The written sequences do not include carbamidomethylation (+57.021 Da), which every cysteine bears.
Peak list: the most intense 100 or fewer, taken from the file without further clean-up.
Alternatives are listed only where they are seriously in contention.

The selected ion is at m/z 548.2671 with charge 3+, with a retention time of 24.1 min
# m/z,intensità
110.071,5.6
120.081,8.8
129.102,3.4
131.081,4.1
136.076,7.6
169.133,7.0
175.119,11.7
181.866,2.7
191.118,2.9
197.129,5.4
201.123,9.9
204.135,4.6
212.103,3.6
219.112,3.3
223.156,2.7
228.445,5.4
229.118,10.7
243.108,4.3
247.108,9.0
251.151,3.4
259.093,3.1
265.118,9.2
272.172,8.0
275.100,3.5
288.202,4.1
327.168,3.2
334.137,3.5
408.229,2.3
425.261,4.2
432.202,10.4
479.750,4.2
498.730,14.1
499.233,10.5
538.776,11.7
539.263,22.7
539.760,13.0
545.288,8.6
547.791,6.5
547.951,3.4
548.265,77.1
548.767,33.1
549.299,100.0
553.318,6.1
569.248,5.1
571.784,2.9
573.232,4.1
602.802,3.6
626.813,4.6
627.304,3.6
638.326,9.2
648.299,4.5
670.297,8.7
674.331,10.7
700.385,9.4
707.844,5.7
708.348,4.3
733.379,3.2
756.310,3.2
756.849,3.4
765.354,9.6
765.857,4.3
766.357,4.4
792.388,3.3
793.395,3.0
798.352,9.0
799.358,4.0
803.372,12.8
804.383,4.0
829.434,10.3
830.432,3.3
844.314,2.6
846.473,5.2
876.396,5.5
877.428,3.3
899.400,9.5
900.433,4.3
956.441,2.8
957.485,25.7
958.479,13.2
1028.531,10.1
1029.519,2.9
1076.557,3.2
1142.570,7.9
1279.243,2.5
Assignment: IDGSQNAGAEFQHIR
Estimated confidence: 99%
Modifications: none
Formula: C69H107N23O24
Monoisotopic mass: 1641.7859 Da
Precursor mass error: -3.9 ppm
Stretches of unproven order: G3-Q5, G8-A9
Annotation:
ion	m/z
H immonium	110.071
F immonium	120.081
y1	175.119
a2	201.123
b2	229.118
internal-NAG	243.108
y2	288.202
y3-NH3	408.229
y3	425.261
p+++	548.265
y4	553.318
y10++	571.784
y11-H2O++	626.813
y11-NH3++	627.304
y5	700.385
y13++	707.844
y13++ isotope	708.348
y14-NH3++	756.849
y14++	765.354
y14++ isotope	765.857
y14++ 2nd isotope	766.357
y6	829.434
y6 isotope	830.432
y8	957.485
y9	1028.531
y10	1142.570

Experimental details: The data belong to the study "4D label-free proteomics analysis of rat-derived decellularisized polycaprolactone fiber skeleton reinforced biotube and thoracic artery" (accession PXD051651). Sample origin: Rattus norvegicus. Experimental condition: material: decellularized polycaprolactone fiber reinforced biotube. Peptides were produced with trypsin as the protease. Tandem mass spectra were obtained on Orbitrap Fusion by means of HCD fragmentation.